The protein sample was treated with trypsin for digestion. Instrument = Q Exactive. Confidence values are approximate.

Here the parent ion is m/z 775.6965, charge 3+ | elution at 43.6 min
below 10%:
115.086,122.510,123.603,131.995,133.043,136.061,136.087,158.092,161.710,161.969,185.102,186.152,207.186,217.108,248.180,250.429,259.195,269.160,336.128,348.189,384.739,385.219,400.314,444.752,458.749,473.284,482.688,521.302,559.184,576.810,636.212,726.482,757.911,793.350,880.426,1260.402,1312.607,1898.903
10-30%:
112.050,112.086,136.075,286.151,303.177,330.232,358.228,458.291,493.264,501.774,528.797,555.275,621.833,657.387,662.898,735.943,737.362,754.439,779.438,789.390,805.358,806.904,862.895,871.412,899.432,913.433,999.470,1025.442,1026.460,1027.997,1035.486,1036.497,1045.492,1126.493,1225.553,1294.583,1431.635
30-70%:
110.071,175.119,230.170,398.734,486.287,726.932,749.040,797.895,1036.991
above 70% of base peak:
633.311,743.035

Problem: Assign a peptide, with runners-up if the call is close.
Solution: [TMT6plex]-GAQPGRHS[Phospho]VTGYGDC[Carbamidomethyl]AVGAR [secure, 99%]

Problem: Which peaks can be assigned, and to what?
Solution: 110.071 imm H | 112.086 imm R-NH3 | 133.043 imm C(cam) | 136.075 imm Y | 158.092 y1-NH3 | 175.119 y1 | 230.170 intact tag | 259.195 a1 | 286.151 y3-NH3 | 303.177 y3 | 330.232 a2 | 358.228 b2 | 385.219 y4-NH3 | 398.734 b6++ | 458.291 a3 | 458.749 b7-NH3++ | 473.284 y5 | 486.287 b3 | 501.774 b8-H3PO4++ | 633.311 y6 | 743.035 p-H3PO4+++ | 779.438 b6-NH3 | 797.895 b14-H3PO4++ | 805.358 y8 | 871.412 y17-H3PO4++ | 913.433 b16-H3PO4++ | 1025.442 y10 | 1126.493 y11 | 1225.553 y12 | 1294.583 y13-H3PO4 | 1431.635 y14-H3PO4

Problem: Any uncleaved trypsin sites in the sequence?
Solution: Number missed: 1, directly after R6.

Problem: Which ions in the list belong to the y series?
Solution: y1, y3, y5, y6, y8, y10, y11 and y12.

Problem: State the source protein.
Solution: LIM domain-containing protein ajuba (AJUBA, Q96IF1), residues 256 to 275.

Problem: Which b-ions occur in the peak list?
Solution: b2, b3 and b6.